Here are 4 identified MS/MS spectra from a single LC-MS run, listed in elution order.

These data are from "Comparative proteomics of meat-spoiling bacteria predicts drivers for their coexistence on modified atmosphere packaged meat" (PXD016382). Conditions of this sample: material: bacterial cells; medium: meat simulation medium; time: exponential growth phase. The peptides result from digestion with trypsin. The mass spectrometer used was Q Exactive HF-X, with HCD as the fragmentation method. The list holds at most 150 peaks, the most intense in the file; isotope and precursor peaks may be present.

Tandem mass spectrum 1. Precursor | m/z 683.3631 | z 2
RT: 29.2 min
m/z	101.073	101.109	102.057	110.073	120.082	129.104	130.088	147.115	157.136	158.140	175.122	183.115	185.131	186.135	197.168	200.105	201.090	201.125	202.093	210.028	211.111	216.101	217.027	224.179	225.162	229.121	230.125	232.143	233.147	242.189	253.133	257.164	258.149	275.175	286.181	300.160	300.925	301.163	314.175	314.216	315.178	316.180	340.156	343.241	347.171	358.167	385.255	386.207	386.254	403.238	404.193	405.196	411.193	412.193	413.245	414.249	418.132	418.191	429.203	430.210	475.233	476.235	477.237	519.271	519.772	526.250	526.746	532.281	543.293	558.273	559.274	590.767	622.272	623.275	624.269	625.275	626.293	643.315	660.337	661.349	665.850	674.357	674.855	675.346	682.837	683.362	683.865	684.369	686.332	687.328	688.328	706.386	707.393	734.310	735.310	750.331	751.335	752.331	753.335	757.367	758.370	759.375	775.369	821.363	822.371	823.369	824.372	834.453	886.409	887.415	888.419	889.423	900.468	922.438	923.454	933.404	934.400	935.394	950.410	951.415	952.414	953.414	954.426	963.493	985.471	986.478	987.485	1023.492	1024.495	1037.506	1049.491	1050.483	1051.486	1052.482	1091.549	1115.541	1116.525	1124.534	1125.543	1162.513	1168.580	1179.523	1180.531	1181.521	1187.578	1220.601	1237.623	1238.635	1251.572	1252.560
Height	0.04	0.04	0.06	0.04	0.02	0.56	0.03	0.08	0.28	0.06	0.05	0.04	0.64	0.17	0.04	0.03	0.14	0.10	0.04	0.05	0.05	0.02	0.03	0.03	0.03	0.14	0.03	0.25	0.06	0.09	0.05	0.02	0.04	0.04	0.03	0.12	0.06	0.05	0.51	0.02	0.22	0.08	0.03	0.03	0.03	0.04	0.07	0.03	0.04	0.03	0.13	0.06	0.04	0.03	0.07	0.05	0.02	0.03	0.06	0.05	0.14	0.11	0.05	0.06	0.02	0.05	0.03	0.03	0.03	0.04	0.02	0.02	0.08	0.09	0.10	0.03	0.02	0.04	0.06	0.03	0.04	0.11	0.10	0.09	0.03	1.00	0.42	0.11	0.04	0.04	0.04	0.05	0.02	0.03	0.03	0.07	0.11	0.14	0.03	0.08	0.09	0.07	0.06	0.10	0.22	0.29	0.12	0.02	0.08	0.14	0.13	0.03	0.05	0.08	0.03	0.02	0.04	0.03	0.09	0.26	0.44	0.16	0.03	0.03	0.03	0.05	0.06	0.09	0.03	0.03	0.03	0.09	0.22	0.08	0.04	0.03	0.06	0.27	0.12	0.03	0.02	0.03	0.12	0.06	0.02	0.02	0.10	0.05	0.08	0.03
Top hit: KLTTFDQEQQK
Assignment confidence: high, 99%
Other possibilities: nothing close
Molecular formula: C59H96N16O21
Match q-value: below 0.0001
Precursor neutral mass: 1364.712 Da
Peak annotations:
683.362	precursor²⁺
129.104	y1-H2O
683.865	precursor²⁺ iso1
1124.534	y9
1125.543	y9 iso1
684.369	precursor²⁺ iso2
674.357	precursor-H2O²⁺
674.855	precursor-H2O²⁺ iso1
1237.623	y10
242.189	b2
1023.492	y8
147.115	y1
922.438	y7
757.367	y6-H2O
102.057	imm E
775.369	y6
660.337	y5
1238.635	y10 iso1
706.386	b6
258.149	y2-NH3
1091.549	b9
101.109	a1
643.315	y5-NH3
275.175	y2
101.073	imm Q
225.162	b2-NH3
130.088	y1-NH3
343.241	b3
403.238	y3
532.281	y4
963.493	b8
224.179	b2-H2O
1024.495	y8 iso1
386.207	y3-NH3
834.453	b7
257.164	y2-H2O
707.393	b6 iso1
1220.601	y10-NH3
120.082	imm F
Further peaks fit a co-eluting peptide: IAEVEAQM(ox)AGDGR (2+), giving y1 175.122, b2 185.131, y2 232.143, b3 314.175, y3 347.171, y4 404.193, b4 413.245, y5 475.233, y6 622.272, y7 750.331, y8 821.363, b8 888.419, y9 950.410

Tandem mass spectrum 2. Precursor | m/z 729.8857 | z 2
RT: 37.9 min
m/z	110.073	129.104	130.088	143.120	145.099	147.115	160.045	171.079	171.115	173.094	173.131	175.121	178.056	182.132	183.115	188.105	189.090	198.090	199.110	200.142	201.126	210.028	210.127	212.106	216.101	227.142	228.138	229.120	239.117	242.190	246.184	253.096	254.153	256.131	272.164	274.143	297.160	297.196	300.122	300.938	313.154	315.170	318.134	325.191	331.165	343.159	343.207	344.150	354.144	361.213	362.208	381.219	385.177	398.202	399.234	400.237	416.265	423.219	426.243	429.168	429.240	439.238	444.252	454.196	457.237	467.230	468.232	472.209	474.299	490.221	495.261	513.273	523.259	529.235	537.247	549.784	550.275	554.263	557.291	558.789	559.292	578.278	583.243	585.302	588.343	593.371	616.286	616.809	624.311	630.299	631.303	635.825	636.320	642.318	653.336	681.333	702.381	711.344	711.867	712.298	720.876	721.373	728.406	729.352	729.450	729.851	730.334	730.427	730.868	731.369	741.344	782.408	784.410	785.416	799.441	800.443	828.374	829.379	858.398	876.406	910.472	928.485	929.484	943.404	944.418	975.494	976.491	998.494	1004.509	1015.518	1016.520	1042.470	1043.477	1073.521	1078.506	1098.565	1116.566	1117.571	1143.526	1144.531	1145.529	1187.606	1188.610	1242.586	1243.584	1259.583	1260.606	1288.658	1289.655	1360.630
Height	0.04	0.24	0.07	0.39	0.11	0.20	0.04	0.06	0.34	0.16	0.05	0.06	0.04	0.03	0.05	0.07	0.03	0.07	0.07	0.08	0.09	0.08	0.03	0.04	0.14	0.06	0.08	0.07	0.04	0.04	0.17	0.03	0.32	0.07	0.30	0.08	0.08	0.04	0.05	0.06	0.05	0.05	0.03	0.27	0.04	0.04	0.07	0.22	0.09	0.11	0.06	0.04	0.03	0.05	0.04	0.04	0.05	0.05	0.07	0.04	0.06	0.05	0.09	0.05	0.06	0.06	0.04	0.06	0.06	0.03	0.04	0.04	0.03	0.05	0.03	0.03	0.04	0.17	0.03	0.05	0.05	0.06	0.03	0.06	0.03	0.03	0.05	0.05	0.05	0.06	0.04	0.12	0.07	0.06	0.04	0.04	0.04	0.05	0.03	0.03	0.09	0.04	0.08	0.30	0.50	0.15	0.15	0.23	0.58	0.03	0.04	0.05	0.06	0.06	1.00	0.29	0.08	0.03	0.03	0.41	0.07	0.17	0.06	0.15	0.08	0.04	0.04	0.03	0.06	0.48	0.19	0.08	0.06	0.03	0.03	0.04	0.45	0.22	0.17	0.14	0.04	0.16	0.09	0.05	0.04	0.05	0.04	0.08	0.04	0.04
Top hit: GITATSEPNNLDVK
Assignment confidence: high, 99%
Other possibilities: nothing close
Molecular formula: C61H103N17O24
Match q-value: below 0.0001
Precursor neutral mass: 1457.757 Da
Peak annotations:
799.441	y7
1015.518	y9
1116.566	y10
143.120	a2
171.115	b2
254.153	b3-H2O
272.164	b3
800.443	y7 iso1
325.191	b4-H2O
129.104	y1-H2O
1117.571	y10 iso1
147.115	y1
1016.520	y9 iso1
554.263	internal PNNLD
928.485	y8
246.184	y2
173.094	internal TA
1187.606	y11
635.825	y12-H2O²⁺
361.213	y3
145.099	internal TA-CO
1188.610	y11 iso1
444.252	b5
201.126	internal LD-CO
720.876	precursor-H2O²⁺
1288.658	y12
200.142	internal NL-CO
228.138	internal NL
274.143	internal TAT
229.120	internal LD
426.243	b5-H2O
910.472	y8-H2O
130.088	y1-NH3
256.131	internal TAT-H2O
642.318	b7-H2O
929.484	y8 iso1
585.302	y11-H2O²⁺
171.079	internal TS-H2O
474.299	y4
300.122	internal TSE-H2O
782.408	y7-NH3
439.238	internal PNNL
558.789	y10²⁺
559.292	y10²⁺ iso1
721.373	precursor-H2O²⁺ iso1
653.336	internal PNNLDV
513.273	b6-H2O
1098.565	b11
550.275	y10-NH3²⁺
702.381	y6
1289.655	y12 iso1
212.106	internal PN
189.090	internal TS
588.343	y5
998.494	y9-NH3
318.134	internal TSE
549.784	y10-H2O²⁺

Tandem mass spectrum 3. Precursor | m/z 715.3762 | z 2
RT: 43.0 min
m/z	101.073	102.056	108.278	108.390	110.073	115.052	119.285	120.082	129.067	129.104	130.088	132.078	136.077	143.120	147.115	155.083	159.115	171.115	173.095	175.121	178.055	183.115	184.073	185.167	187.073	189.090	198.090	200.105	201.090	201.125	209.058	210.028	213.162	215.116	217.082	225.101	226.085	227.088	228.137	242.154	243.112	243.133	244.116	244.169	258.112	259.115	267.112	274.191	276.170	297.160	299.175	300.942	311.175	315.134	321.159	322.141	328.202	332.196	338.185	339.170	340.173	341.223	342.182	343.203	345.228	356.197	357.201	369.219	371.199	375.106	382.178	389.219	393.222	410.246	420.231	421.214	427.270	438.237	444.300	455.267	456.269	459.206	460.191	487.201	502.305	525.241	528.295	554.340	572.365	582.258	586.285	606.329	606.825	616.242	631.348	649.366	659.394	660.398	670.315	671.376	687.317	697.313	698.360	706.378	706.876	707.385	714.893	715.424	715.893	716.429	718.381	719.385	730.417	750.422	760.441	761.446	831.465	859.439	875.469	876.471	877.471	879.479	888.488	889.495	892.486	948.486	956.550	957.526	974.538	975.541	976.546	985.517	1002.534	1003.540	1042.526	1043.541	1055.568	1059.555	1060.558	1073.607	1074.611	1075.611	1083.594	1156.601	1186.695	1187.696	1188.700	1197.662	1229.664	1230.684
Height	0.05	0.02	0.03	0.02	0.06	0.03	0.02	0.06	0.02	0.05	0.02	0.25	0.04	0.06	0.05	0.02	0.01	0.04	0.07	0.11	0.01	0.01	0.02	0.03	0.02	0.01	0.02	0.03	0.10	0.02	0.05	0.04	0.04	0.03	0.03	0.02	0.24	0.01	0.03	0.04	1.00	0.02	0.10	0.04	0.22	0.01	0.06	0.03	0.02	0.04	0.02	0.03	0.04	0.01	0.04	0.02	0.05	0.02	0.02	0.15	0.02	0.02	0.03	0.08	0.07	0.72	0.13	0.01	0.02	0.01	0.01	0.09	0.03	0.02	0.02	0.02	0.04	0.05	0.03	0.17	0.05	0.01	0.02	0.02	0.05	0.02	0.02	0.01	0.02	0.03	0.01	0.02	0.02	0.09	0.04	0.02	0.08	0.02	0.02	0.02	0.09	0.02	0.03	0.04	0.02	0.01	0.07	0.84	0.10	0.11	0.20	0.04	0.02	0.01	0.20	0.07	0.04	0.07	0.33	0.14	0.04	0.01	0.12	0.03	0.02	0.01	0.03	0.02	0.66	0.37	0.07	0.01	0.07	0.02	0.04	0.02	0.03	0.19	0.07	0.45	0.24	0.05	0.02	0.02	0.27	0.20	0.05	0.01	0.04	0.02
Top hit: AEGLGNGISELGGQK
Assignment confidence: high, 99%
Other possibilities: nothing close
Molecular formula: C59H100N18O23
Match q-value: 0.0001
Precursor neutral mass: 1428.738 Da
Peak annotations:
258.112	b3
718.381	y7
1059.555	y11
888.488	y9
201.090	b2
389.219	y4
343.203	a4
1060.558	y11 iso1
173.095	a2
1002.534	y10
101.073	imm Q
129.104	y1-H2O
502.305	y5
147.115	y1
706.378	precursor-H2O²⁺
1042.526	y11-NH3
1229.664	y13
831.465	y8
719.385	y7 iso1
631.348	y6
889.495	y9 iso1
582.258	b7-NH3
706.876	precursor-H2O²⁺ iso1
102.056	imm E
371.199	b4
1003.540	y10 iso1
525.241	b6-NH3
332.196	y3
606.825	y13-NH3²⁺
606.329	y13-H2O²⁺
130.088	y1-NH3
259.115	b3 iso1
Further peaks fit a co-eluting peptide: NQLVVDTSQVAVR (2+), giving y1 175.121, b2 243.112, y2 274.191, y3 345.228, b3 356.197, y4 444.300, b4 455.267, b5 554.340, y6 659.394, y7 760.441, y8 875.469, y9 974.538, y10 1073.607, y11 1186.695

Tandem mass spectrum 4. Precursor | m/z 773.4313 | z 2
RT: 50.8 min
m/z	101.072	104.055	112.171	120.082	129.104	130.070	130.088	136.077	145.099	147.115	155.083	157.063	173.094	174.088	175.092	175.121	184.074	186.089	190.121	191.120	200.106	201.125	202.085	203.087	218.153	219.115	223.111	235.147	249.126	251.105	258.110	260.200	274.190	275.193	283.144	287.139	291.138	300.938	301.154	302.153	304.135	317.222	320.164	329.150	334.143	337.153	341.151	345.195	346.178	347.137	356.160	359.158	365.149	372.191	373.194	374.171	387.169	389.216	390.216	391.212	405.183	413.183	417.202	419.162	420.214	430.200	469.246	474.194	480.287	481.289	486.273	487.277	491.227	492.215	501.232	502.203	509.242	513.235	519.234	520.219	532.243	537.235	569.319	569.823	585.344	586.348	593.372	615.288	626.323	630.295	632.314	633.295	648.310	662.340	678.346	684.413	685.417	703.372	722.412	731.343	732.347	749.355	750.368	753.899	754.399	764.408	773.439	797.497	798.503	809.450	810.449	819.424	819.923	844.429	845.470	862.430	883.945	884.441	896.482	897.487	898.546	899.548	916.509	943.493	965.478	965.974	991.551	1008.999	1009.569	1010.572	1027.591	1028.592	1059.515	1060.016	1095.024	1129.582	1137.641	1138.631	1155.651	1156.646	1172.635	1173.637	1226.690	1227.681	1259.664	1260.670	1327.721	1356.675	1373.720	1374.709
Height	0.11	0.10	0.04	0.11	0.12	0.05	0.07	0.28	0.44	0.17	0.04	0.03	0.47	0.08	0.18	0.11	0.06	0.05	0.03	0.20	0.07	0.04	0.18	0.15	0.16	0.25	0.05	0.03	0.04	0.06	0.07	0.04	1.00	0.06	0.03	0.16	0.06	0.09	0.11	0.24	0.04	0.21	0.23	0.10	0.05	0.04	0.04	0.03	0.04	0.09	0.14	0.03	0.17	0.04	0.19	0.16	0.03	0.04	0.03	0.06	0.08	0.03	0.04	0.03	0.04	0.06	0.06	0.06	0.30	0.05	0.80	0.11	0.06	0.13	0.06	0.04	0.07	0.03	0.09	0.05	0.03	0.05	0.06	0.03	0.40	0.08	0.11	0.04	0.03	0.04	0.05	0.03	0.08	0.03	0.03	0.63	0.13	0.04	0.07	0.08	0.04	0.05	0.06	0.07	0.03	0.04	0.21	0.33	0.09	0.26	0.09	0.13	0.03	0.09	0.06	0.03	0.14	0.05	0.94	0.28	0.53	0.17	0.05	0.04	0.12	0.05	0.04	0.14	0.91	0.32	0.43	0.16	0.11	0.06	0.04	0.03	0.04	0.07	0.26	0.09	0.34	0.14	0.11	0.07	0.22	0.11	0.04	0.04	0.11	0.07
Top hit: AFTAQETIVVPDVR
Assignment confidence: fairly high, 90%
Other possibilities: nothing close
Molecular formula: C69H112N18O22
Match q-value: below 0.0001
Precursor neutral mass: 1544.848 Da
Peak annotations:
274.190	y2
486.273	y4
684.413	y6
898.546	y8
1027.591	y9
585.344	y5
797.497	y7
1155.651	y10
219.115	b2
302.153	b3-H2O
320.164	b3
191.120	a2
373.194	b4-H2O
899.548	y8 iso1
1028.592	y9 iso1
685.417	y6 iso1
120.082	imm F
175.121	y1
1226.690	y11
301.154	internal TAQ
487.277	y4 iso1
101.072	imm Q
329.150	internal AQE
1156.646	y10 iso1
798.503	y7 iso1
844.429	b8-H2O
731.343	b7-H2O
648.310	b6
586.348	y5 iso1
1138.631	y10-NH3
200.106	internal AQ
258.110	internal QE
569.319	y10-H2O²⁺
275.193	y2 iso1
469.246	y4-NH3
430.200	internal TAQE
749.355	b7
372.191	y3-NH3
630.295	b6-H2O
249.126	internal FT
943.493	b9-H2O
341.151	internal QET-H2O
1137.641	y10-H2O
732.347	b7-H2O iso1
389.216	y3
569.823	y10-H2O²⁺ iso1
359.158	internal QET
283.144	internal TAQ-H2O
Further peaks fit a co-eluting peptide: TANSYLSSEIYGLK (2+), giving y1 147.115, b2 173.094, y2 260.200, b3 287.139, y3 317.222, b4 374.171, y4 480.287, b5 537.235, y5 593.372, y6 722.412, y7 809.450, y8 896.482, y9 1009.569, y10 1172.635, y11 1259.664, y12 1373.720